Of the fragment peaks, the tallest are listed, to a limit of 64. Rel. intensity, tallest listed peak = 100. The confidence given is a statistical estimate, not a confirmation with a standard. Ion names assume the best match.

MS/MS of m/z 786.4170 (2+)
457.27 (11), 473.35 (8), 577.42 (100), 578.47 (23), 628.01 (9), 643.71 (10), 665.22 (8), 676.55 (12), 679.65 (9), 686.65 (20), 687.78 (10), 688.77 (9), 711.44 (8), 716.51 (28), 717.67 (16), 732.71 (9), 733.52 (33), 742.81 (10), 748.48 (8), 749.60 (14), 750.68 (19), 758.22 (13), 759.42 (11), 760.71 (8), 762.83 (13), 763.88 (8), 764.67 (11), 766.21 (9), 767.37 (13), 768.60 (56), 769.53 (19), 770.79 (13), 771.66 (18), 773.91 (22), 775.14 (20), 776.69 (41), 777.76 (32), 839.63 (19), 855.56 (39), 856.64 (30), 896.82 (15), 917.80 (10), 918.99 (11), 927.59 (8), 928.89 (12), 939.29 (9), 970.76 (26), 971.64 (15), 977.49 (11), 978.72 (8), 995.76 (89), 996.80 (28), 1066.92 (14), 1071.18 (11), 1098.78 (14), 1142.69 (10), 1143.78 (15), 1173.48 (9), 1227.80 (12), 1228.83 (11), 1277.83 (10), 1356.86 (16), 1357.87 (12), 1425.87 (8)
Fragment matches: {"577.42": "y4", "676.55": "y5", "733.52": "y6", "686.65": "y13²⁺", "768.60": "b8", "839.63": "b9", "995.76": "b11", "1425.87": "b14", "716.51": "y6-NH3", "578.47": "y4 M+1", "717.67": "y6-NH3 M+1", "769.53": "b8 M+1", "996.80": "b11 M+1"}
Best match: AEVVGQALAGVPM(+15.99)WK
ID confidence: firm, 99%
Modifications: oxidation on M13; Mass error: +1.1 ppm; Matched intensity: 39%; Cleavages seen: 6 of 14; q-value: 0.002

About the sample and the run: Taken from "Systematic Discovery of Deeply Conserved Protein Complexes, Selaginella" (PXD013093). The sample was obtained from Selaginella moellendorffii. Conditions of this sample: run type: fraction series; material: green tissue; extract: native protein extract, size exclusion chromatography; fraction: SEC fraction 05. Digestion was done with trypsin. Instrument: Orbitrap Fusion Lumos. Fragments were measured at unit resolution, so match them within 0.5 m/z.